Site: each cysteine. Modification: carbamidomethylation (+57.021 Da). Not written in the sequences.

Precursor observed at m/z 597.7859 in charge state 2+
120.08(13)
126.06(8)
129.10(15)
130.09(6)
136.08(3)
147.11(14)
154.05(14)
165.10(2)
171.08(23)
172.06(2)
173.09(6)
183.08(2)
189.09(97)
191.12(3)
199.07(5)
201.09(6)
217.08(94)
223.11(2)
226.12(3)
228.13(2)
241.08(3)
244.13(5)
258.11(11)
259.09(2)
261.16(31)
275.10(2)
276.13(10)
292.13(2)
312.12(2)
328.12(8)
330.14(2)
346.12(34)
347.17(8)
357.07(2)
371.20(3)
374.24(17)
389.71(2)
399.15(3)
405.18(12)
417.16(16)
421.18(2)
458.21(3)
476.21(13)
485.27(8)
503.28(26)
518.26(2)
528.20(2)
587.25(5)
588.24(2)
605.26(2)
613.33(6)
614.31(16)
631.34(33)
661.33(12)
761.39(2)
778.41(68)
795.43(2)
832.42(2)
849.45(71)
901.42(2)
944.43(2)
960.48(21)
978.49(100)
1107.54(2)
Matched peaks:
120.08  immonium F
129.10  y1-H2O
130.09  y1-NH3
147.11  y1
173.09  internal-EA-CO
183.08  internal-EA-H2O
189.09  a2
199.07  b2-H2O
201.09  internal-EA
217.08  b2
228.13  internal-LN
241.08  internal-EE-H2O
244.13  y2-NH3
258.11  internal-QE
259.09  internal-EE
261.16  y2
276.13  internal-FQ
328.12  b3-H2O
346.12  b3
347.17  internal-AFQ
371.20  internal-QEL
374.24  y3
389.71  y6(2+)
399.15  b4-H2O
405.18  internal-FQE
417.16  b4
476.21  internal-EAFQ
485.27  y4-H2O
503.28  y4
518.26  internal-FQEL
613.33  y5-H2O
614.31  y5-NH3
631.34  y5
761.39  y6-NH3
778.41  y6
832.42  y7-NH3
849.45  y7
960.48  y8-H2O
978.49  y8
1107.54  y9
Assignment: SEEAFQELNK
Match probability: 99%
Mods: none; Mass error: +0.7 ppm; Backbone bonds with an ion: 9 of 9; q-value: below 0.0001; Observed mass: 1193.557 Da; Residues the ladder does not order: none

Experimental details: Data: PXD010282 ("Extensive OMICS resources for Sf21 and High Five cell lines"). The study's record names Spodoptera frugiperda and Trichoplusia ni. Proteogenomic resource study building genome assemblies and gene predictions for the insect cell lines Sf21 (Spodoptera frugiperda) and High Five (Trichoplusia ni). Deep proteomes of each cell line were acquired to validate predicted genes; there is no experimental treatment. Sample conditions: strain: High Five; material: cells; extract: tryptic peptides, high pH reversed-phase prefractionated; method: MaxQuant Andromeda peak list, HCD FTMS. enzyme=trypsin. The software merged each recognised isotope cluster into one peak at charge 1.